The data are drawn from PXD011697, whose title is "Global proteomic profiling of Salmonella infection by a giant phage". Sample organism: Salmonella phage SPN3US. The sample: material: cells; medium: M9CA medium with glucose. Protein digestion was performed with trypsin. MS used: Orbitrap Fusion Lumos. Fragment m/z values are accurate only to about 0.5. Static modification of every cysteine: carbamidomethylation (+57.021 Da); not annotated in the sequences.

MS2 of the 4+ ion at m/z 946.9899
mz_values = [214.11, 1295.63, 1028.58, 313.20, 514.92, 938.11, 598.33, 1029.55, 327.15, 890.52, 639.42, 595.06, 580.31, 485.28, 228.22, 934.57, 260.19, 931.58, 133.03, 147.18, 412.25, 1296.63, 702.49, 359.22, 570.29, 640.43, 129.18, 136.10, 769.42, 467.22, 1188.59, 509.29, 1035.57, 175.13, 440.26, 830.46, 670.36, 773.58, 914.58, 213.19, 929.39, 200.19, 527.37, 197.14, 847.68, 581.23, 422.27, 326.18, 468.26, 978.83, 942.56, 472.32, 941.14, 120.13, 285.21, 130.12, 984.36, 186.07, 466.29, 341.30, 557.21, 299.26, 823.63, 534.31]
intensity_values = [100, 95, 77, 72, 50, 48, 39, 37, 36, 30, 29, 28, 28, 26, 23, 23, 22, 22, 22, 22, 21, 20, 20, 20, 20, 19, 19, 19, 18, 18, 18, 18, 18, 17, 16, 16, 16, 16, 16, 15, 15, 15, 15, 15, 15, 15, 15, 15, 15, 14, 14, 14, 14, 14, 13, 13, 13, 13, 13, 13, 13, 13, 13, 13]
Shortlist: none found